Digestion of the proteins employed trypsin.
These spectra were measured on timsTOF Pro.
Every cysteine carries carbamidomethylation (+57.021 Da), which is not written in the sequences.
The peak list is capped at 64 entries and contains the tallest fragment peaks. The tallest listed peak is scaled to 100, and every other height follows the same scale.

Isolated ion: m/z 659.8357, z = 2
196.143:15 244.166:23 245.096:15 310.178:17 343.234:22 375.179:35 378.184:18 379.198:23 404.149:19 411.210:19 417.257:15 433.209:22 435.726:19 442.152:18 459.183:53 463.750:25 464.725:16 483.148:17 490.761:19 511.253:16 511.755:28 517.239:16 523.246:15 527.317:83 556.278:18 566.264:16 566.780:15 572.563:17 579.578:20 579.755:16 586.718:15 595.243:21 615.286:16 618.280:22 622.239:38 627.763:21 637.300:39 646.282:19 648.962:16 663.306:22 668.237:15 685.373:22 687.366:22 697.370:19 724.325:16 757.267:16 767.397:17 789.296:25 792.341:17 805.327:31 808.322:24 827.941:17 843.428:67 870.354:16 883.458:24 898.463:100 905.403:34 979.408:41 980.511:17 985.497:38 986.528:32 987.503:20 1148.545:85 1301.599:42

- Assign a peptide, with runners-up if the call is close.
  AVYSNQEPSVPK, probability 99%

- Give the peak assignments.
  244.166 -> y2; 343.234 -> y3; 459.183 -> int(SNQE); 517.239 -> b5-H2O; 527.317 -> y5; 566.264 -> y10-NH3²⁺; 646.282 -> b6-NH3; 663.306 -> b6; 767.397 -> y7-NH3; 792.341 -> b7; 898.463 -> y8; 985.497 -> y9; 1148.545 -> y10

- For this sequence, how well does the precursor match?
  The calculated m/z is 659.8355, so the error is +0.3 ppm.